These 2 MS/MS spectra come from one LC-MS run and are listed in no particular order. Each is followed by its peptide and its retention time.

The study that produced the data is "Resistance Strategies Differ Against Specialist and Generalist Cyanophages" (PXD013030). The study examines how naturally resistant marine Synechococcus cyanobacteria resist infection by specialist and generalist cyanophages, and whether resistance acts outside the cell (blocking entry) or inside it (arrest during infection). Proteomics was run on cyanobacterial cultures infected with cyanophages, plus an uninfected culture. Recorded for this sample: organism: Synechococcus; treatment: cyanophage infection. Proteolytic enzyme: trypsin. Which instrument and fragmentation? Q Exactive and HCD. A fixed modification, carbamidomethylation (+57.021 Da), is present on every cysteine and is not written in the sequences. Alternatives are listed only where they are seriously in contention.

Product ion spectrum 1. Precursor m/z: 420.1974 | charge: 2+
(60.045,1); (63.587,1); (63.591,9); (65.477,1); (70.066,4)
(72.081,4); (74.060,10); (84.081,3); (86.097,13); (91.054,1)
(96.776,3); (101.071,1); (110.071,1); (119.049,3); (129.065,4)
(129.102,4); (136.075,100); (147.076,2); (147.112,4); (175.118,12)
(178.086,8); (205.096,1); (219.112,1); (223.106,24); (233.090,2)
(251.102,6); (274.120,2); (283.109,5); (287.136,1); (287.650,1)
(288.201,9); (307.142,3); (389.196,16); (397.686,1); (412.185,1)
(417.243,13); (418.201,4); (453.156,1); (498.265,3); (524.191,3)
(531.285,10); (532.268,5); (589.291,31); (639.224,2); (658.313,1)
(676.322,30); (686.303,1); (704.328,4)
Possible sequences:
1. YSGN[Deamidated]EIR (prob. 98%)
Fragment annotation: 175.118 [y(1)], 288.201 [y(2)], 417.243 [y(3)], 532.268 [y(4)], 589.291 [y(5)], 676.322 [y(6)], 251.102 [b(2)], 658.313 [y(6)-H2O], 233.090 [b(2)-H2O], 223.106 [a(2)], 60.045 [S immonium], 86.097 [L/I immonium], 136.075 [Y immonium]
Recorded at 61.5 min

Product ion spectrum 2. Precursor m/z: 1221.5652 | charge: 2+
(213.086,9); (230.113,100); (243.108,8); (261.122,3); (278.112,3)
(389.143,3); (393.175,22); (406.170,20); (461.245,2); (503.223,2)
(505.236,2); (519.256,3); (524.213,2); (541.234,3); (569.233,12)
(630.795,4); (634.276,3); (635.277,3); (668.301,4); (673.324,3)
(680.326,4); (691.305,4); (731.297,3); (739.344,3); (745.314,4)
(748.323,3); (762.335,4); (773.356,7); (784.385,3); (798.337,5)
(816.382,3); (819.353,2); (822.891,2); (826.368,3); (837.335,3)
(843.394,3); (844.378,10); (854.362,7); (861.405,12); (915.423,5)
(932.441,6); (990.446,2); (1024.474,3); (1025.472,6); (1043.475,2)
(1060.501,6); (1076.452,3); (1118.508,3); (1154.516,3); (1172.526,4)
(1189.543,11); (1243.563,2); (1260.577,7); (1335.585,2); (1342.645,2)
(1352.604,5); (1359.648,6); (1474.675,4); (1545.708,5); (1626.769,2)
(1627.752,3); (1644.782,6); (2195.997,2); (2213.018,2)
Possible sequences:
1. LAGNYDQVAQEAVDAVYNQYPN (prob. 99%)
Fragment annotation: 230.113 [y(2)], 393.175 [y(3)], 635.277 [y(5)], 798.337 [y(6)], 519.256 [b(5)], 634.276 [b(6)], 762.335 [b(7)], 861.405 [b(8)], 932.441 [b(9)], 1060.501 [b(10)], 1189.543 [b(11)], 1260.577 [b(12)], 1359.648 [b(13)], 1474.675 [b(14)], 1545.708 [b(15)], 1644.782 [b(16)], 2213.018 [b(20)], 213.086 [y(2)-NH3], 503.223 [y(4)-H2O], 745.314 [b(7)-NH3], 843.394 [b(8)-H2O], 844.378 [b(8)-NH3], 915.423 [b(9)-NH3], 1043.475 [b(10)-NH3], 1172.526 [b(11)-NH3], 1243.563 [b(12)-NH3], 1626.769 [b(16)-H2O], 1627.752 [b(16)-NH3], 2195.997 [b(20)-NH3], 243.108 [int NQ], 261.122 [int YP], 278.112 [int NY], 406.170 [int YNQ], 505.236 [int VYNQ], 569.233 [int YNQY]
Recorded at 225.3 min